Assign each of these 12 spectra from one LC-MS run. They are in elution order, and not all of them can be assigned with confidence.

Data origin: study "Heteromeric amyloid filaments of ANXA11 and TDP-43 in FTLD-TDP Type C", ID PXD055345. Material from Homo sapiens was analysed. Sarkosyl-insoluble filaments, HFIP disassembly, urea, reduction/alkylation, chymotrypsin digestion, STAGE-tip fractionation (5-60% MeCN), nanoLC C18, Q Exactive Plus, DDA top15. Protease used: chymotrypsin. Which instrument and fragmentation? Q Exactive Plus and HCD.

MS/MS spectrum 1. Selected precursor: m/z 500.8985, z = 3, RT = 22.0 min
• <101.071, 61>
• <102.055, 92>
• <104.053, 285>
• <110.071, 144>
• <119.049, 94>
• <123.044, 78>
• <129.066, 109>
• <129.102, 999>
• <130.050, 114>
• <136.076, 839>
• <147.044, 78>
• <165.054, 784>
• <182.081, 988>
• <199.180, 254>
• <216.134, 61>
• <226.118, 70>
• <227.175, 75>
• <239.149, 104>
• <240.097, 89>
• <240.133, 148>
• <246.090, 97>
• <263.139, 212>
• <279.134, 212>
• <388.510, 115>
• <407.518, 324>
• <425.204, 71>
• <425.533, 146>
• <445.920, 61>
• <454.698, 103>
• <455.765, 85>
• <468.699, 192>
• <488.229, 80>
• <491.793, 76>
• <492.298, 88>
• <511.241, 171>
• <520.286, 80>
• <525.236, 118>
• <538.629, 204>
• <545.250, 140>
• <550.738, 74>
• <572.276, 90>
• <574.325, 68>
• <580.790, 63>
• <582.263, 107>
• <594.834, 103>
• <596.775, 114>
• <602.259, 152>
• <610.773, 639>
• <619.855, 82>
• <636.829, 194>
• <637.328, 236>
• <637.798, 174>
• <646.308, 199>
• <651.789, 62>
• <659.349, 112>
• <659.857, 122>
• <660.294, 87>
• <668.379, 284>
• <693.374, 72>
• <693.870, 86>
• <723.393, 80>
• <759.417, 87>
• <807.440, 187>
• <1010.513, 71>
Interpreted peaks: 182.081 is y1+ +Y, 246.090 is b2+ +MN, 468.699 is b8++, 525.236 is b9++ +L, 582.263 is b10++ +N, 610.773 is b11++ +G, 263.139 is y2-H2O+, 602.259 is b11-NH3++, 651.789 is b12-NH3++, 104.053 is imm M, 110.071 is imm H, 136.076 is imm Y
Proposed sequence: MNKC(cam)HAGHLNGVY (strong, 95%)
Mods: carbamidomethylation on C4
Error: -1.7 ppm
Precursor neutral mass: 1499.674 Da

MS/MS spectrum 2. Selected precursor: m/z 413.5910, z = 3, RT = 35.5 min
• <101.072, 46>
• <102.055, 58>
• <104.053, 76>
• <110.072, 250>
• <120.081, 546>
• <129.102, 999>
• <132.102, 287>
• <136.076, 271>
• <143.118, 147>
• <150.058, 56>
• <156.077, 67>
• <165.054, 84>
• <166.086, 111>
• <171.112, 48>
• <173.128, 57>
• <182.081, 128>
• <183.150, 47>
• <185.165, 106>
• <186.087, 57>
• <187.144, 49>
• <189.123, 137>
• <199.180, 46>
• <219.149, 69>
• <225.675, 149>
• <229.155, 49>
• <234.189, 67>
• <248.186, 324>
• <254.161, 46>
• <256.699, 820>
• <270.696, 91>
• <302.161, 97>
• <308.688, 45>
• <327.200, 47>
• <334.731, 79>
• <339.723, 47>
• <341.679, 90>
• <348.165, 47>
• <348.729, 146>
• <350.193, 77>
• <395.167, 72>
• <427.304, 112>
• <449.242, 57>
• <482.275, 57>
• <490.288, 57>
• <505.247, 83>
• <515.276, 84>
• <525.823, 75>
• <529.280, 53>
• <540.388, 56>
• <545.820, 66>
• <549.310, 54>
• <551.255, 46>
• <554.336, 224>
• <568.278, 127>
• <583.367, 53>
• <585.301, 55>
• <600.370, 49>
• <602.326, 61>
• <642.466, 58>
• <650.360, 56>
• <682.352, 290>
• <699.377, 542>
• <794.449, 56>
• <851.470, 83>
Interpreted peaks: 132.102 is y1+ +L, 189.123 is y2+ +G, 602.326 is y5+ +REQ, 699.377 is y6+ +P, 350.193 is y6++, 129.102 is b2++ +KK, 427.304 is b4+ +GL, 540.388 is b5+ +I, 270.696 is b5++, 525.823 is b9++, 554.336 is b10++ +G, 171.112 is y2-H2O+, 585.301 is y5-NH3+, 682.352 is y6-NH3+, 341.679 is y6-NH3++, 794.449 is y7-H2O+, 545.820 is b10-NH3++, 101.072 is imm Q, 102.055 is imm E
Proposed sequence: KKGLIPREQGL (strong, 95%)
Mods: none
Error: +0.4 ppm
Precursor neutral mass: 1237.751 Da

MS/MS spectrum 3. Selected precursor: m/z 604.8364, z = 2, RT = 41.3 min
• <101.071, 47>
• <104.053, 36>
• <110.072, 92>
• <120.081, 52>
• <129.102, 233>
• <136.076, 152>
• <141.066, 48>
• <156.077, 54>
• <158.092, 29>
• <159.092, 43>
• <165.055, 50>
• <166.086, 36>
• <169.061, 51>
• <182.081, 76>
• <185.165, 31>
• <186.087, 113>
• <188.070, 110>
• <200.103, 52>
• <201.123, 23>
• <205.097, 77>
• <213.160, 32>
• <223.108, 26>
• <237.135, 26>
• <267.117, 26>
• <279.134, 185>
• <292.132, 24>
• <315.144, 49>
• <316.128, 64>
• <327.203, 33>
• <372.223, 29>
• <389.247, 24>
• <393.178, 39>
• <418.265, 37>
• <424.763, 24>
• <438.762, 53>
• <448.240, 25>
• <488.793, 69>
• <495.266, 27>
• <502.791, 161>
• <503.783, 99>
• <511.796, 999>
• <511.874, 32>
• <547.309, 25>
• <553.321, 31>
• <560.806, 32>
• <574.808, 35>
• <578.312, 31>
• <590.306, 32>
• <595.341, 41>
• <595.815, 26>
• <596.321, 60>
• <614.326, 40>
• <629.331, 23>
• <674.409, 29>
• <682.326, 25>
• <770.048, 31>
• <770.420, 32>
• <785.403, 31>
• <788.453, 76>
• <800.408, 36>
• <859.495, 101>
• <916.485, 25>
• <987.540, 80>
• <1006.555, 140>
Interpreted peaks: 205.097 is y1+ +W, 614.326 is y5+, 186.087 is b2+ +AN, 595.341 is b5+ +PRR, 438.762 is b8++ +PIA, 502.791 is b9++ +Q, 315.144 is y2-H2O+, 316.128 is y2-NH3+, 1006.555 is y8-NH3+, 503.783 is y8-NH3++, 560.806 is y9-NH3++, 169.061 is b2-NH3+, 578.312 is b5-NH3+, 788.453 is b7-NH3+, 859.495 is b8-NH3+, 987.540 is b9-NH3+, 158.092 is a2+, 596.321 is parent-NH3++, 101.071 is imm Q, 159.092 is imm W
Proposed sequence: ANPRRPIAQW (strong, 95%)
Mods: none
Error: +0.7 ppm
Precursor neutral mass: 1207.658 Da

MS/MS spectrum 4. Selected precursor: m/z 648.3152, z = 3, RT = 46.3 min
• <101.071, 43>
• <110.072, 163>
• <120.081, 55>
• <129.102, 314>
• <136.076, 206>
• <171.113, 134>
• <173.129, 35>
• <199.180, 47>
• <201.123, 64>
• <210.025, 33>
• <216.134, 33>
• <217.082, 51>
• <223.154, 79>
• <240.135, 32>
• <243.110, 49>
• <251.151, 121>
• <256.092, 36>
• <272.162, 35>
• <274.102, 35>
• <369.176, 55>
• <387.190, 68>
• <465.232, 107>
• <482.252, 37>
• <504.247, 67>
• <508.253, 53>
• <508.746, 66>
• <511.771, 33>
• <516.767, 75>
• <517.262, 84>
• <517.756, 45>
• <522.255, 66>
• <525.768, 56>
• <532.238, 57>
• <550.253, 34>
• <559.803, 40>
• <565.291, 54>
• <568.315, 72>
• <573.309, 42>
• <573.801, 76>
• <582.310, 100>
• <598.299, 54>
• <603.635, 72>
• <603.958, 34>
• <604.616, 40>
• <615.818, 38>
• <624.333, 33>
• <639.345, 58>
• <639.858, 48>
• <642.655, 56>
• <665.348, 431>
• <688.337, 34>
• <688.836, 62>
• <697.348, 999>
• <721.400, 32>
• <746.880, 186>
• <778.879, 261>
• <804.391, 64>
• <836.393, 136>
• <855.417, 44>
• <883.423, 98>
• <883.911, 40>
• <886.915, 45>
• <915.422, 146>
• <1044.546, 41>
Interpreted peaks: 598.299 is y10++, 697.348 is y12++ +PT, 778.879 is y13++ +Y, 836.393 is y14++ +D, 886.915 is y15++ +T, 915.422 is y16++ +G, 171.113 is b2+ +LG, 272.162 is b3+ +T, 387.190 is b4+ +D, 550.253 is b5+ +Y, 665.348 is y12-CH4SO++, 688.337 is y12-H2O++, 688.836 is y12-NH3++, 746.880 is y13-CH4SO++, 804.391 is y14-CH4SO++, 883.423 is y16-CH4SO++, 369.176 is b4-H2O+, 532.238 is b5-H2O+, 522.255 is a5+, 256.092 is internal-GTD-H2O, 274.102 is internal-GTD, 136.076 is imm Y
Proposed sequence: LGTDYPTAM(ox)TPTSPRRY (strong, 90%)
Mods: oxidation on M9
Error: -0.9 ppm
Precursor neutral mass: 1941.924 Da

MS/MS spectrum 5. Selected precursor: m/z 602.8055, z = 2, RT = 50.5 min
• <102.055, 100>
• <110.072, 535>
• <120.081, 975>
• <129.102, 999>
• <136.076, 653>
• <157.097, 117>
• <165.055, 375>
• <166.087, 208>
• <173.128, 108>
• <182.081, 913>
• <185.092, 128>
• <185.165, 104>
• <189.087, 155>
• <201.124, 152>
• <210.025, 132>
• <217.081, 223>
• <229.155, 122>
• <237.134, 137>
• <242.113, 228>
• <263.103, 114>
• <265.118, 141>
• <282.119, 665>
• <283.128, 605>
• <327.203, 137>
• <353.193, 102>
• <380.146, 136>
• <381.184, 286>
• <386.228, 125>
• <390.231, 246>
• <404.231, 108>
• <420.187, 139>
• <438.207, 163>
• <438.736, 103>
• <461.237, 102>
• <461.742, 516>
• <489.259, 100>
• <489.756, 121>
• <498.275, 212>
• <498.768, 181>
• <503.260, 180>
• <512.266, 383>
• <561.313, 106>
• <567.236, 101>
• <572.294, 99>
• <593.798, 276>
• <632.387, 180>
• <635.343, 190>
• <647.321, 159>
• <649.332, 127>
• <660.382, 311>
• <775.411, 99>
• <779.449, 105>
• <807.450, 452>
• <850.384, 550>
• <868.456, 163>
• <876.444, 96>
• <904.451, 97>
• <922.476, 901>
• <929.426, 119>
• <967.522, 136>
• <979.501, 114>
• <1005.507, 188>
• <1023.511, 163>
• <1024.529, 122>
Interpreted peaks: 182.081 is y1+ +Y, 283.128 is y2+ +T, 929.426 is y7+, 561.313 is b4+, 660.382 is b5+ +V, 807.450 is b6+ +F, 404.231 is b6++, 922.476 is b7+ +D, 461.742 is b7++, 512.266 is b8++ +T, 265.118 is y2-H2O+, 380.146 is y3-H2O+, 1005.507 is b8-H2O+, 503.260 is b8-H2O++, 632.387 is a5+, 779.449 is a6+, 593.798 is parent-H2O++, 189.087 is internal-DT-CO, 217.081 is internal-DT, 263.103 is internal-FD, 102.055 is imm E, 120.081 is imm F, 136.076 is imm Y
Proposed sequence: FKREVFDTY (strong, 95%)
Mods: none
Error: +3.3 ppm
Precursor neutral mass: 1203.596 Da

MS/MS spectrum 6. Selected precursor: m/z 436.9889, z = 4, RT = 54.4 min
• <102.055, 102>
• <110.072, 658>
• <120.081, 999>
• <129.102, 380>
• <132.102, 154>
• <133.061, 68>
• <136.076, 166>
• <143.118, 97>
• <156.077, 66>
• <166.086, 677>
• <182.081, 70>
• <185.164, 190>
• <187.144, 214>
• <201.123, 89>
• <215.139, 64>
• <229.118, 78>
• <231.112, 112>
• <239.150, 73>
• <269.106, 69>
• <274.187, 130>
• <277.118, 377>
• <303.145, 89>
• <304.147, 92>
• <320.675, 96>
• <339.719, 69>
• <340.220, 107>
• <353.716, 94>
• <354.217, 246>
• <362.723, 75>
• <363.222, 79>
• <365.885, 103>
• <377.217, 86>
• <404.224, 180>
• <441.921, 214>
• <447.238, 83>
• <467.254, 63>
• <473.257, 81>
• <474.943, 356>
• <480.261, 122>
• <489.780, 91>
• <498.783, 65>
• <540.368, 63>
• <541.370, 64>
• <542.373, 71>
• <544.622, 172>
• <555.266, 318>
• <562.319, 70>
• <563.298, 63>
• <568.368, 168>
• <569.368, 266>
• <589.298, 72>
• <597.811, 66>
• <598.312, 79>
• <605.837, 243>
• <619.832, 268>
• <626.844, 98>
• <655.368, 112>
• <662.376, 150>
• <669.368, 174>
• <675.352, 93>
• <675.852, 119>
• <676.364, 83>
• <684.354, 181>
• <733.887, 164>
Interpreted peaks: none
Proposed sequence: none found
Precursor neutral mass: 1743.926 Da

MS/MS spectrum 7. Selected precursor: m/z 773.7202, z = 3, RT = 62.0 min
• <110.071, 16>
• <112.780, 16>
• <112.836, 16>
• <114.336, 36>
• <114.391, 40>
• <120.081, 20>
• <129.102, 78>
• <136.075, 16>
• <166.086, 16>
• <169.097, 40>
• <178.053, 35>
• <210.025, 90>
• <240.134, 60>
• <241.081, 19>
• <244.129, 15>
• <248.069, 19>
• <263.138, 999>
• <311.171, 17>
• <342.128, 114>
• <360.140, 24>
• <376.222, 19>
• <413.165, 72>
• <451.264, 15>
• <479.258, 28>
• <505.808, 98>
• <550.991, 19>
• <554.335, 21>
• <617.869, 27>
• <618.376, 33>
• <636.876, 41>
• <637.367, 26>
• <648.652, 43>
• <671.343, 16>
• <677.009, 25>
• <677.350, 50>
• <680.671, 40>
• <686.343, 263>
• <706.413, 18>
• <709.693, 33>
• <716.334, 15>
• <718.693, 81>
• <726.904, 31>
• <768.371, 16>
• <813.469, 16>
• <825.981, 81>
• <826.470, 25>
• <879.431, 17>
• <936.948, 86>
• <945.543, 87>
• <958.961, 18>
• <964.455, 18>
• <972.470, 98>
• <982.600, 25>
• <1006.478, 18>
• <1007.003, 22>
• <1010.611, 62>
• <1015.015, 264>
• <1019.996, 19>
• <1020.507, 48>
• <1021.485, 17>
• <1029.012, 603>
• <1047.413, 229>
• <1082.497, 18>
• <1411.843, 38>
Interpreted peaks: 166.086 is y1+ +F, 263.138 is y2+ +P, 376.222 is y3+ +L, 636.876 is y11++, 248.069 is b2+ +SC(cam), 1047.413 is b9+, 879.431 is b15++, 936.948 is b16++ +D, 972.470 is b17++ +A, 1029.012 is b18++ +L, 1019.996 is b18-H2O++, 1020.507 is b18-NH3++, 120.081 is imm F
Proposed sequence: SC(cam)LEDRNGDVRKKAQDALPF (strong, 90%)
Mods: carbamidomethylation on C2
Error: -2.1 ppm
Precursor neutral mass: 2318.139 Da

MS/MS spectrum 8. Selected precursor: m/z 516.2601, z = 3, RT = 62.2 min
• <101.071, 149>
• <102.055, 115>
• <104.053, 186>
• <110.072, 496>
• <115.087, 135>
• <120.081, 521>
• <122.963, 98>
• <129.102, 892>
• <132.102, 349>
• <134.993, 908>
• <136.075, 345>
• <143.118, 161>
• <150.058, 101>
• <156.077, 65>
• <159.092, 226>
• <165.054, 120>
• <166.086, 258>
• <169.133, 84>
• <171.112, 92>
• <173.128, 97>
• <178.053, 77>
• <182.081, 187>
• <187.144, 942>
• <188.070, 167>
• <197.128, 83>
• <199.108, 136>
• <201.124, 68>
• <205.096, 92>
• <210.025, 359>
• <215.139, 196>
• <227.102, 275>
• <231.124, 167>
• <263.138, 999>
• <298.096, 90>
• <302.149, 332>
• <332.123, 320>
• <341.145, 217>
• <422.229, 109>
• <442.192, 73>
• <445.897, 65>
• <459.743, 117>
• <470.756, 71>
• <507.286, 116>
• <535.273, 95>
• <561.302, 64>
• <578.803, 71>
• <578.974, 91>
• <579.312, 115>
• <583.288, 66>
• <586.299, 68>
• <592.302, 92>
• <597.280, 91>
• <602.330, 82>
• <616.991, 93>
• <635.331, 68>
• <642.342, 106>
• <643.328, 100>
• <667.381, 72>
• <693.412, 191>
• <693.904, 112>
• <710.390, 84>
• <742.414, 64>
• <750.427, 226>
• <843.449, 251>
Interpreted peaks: 166.086 is y1+ +F, 263.138 is y2+ +P, 843.449 is b7+, 422.229 is b7++, 470.756 is b8++ +P, 535.273 is b9++ +E, 592.302 is b10++ +N, 583.288 is b10-H2O++, 341.145 is internal-PEN, 442.192 is internal-PENT, 102.055 is imm E, 104.053 is imm M, 120.081 is imm F
Proposed sequence: RNKAMLEPENTPF (strong, 95%)
Mods: none
Error: -1.6 ppm
Precursor neutral mass: 1545.758 Da

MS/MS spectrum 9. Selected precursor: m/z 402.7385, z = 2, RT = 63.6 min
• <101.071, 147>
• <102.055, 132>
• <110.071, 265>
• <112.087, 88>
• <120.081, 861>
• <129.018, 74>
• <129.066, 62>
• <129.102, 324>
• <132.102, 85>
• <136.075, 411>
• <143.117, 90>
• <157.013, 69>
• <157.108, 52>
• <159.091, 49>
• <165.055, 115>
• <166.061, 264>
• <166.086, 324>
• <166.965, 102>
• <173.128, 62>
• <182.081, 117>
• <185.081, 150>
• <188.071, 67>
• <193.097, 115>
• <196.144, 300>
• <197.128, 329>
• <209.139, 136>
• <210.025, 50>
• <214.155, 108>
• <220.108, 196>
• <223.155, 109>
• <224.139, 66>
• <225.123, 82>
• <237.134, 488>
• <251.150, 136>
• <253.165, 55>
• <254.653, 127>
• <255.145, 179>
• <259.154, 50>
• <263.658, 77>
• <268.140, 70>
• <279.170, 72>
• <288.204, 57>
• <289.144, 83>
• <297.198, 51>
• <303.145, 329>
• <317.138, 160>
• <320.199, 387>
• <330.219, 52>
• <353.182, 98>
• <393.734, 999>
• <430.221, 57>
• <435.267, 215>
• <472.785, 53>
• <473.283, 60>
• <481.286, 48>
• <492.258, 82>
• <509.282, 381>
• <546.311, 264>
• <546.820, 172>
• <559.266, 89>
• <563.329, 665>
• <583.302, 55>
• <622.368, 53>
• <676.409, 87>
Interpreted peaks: none
Proposed sequence: no peptide assigned
Precursor neutral mass: 803.462 Da

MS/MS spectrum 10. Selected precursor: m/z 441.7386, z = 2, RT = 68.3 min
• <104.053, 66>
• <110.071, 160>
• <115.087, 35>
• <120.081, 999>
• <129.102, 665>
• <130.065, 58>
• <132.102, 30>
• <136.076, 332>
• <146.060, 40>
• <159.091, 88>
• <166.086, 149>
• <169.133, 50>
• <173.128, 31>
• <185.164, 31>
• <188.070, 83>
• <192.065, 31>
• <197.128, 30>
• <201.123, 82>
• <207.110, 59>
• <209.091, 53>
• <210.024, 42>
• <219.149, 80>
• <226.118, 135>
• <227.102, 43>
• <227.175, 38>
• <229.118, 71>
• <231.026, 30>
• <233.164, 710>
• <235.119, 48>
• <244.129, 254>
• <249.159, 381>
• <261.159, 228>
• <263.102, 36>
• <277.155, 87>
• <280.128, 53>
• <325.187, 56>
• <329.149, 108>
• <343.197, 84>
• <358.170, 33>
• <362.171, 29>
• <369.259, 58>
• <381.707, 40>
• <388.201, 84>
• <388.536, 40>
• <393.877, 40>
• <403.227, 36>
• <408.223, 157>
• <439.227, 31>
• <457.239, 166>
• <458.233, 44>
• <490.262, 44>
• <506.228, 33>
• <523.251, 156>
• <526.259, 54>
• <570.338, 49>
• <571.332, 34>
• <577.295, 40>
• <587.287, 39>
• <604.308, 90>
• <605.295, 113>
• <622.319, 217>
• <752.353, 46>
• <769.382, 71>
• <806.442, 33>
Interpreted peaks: 166.086 is y1+ +F, 280.128 is y2+ +N, 408.223 is y3+ +K, 523.251 is y4+ +D, 622.319 is y5+ +V, 769.382 is y6+ +F, 261.159 is b2+ +LF, 263.102 is y2-NH3+, 506.228 is y4-NH3+, 604.308 is y5-H2O+, 605.295 is y5-NH3+, 752.353 is y6-NH3+, 457.239 is b4-H2O+, 233.164 is a2+, 244.129 is internal-DK, 343.197 is internal-VDK, 358.170 is internal-DKN, 362.171 is internal-FVD, 490.262 is internal-FVDK, 120.081 is imm F
Proposed sequence: LFVDKNF (very strong, 99%)
Mods: none
Error: -2.3 ppm
Precursor neutral mass: 881.463 Da

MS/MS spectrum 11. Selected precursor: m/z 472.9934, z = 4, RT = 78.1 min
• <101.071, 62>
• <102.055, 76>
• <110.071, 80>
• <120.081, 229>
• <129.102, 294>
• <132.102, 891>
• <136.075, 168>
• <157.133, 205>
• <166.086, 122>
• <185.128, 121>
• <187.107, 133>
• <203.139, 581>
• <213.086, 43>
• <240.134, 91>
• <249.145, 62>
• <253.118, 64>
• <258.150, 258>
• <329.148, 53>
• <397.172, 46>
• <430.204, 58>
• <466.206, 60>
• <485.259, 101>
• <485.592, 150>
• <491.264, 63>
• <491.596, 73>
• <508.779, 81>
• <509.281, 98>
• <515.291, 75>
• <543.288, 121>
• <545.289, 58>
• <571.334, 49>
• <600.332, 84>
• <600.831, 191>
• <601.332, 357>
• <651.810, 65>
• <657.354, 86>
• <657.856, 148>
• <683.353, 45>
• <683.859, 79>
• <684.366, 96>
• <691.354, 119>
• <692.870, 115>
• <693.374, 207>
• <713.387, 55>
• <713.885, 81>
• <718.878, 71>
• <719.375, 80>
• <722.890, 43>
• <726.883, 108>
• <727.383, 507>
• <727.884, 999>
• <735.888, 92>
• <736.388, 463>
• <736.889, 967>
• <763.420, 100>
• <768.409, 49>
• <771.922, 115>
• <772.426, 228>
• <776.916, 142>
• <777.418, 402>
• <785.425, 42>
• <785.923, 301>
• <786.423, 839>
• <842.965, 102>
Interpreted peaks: 166.086 is y1+ +F, 329.148 is y2+ +Y, 466.206 is y3+ +H, 691.354 is y5+ +PK, 545.289 is y9++, 430.204 is b4+, 543.288 is b5+ +L, 515.291 is a5+, 101.071 is imm Q, 102.055 is imm E, 110.071 is imm H, 120.081 is imm F, 136.075 is imm Y
Proposed sequence: DTRGLQEGVELPKHYF (strong, 90%)
Mods: none
Error: -1.8 ppm
Precursor neutral mass: 1887.944 Da

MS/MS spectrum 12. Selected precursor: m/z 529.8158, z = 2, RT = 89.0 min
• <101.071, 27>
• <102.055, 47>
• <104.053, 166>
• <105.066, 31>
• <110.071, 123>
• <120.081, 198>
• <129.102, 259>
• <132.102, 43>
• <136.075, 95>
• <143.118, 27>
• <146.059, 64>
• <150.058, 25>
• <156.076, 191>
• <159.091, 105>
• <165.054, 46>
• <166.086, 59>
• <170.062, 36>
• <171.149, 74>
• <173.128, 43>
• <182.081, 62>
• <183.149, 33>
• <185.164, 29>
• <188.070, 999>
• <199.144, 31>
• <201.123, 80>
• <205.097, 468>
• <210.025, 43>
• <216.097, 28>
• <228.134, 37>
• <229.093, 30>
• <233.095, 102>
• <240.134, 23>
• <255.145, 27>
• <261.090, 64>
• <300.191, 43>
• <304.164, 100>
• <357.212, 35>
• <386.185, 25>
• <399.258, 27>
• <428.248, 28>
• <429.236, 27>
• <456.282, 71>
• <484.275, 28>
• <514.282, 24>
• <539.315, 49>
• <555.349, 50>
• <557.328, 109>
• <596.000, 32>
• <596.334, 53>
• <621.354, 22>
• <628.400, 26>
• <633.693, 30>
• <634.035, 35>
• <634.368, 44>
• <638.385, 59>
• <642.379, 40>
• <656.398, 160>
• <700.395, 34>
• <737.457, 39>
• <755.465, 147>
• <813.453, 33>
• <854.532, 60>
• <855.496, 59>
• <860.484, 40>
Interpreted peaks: 205.097 is y1+ +W, 304.164 is y2+ +V, 860.484 is y7+, 199.144 is b2+ +VV, 456.282 is b4+ +KE, 555.349 is b5+ +V, 642.379 is b6+ +S, 755.465 is b7+ +L, 854.532 is b8+ +V, 737.457 is b7-H2O+, 171.149 is a2+, 300.191 is internal-VSL, 357.212 is internal-VKE, 399.258 is internal-VSLV, 429.236 is internal-EVSL, 102.055 is imm E, 159.091 is imm W
Proposed sequence: VVKEVSLVW (strong, 95%)
Mods: none
Error: -0.1 ppm
Precursor neutral mass: 1057.617 Da